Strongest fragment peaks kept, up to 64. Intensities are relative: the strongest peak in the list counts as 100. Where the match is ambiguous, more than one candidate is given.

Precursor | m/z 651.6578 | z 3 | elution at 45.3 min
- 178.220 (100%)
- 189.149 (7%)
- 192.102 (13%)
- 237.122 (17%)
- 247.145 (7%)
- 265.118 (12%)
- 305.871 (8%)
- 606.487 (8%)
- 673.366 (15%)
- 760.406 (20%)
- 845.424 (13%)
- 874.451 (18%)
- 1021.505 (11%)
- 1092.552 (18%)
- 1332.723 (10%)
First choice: YTPSQQGVAFNSGAK[+114.0429]QR
Reliability: strong
Runners-up: nothing close
Mods: a diglycine remnant of ubiquitin on K15
Cleavages seen: 6 of 16
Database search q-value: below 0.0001
From protein: SNW domain-containing protein 1 (SNW1, Q13573)
Protein's organism: Homo sapiens
Stretches of unproven order: Y1-T2, P3-V8, G13-R17
Annotation: 237.122 [a2], 265.118 [b2], 673.366 [y5], 760.406 [y6], 874.451 [y7], 1021.505 [y8], 1092.552 [y9]

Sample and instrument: The sample analysed here came from Homo sapiens. The sample: strain: HEK293T; material: cells; genotype: mysterin RING finger and ATPase mutant (H4014N/K2426A/K2775A) overexpression; extract: K-ε-GG ubiquitin remnant peptide enrichment. The protein sample was treated with trypsin for digestion. Spectra were acquired by HCD fragmentation; the instrument was Orbitrap Fusion Lumos.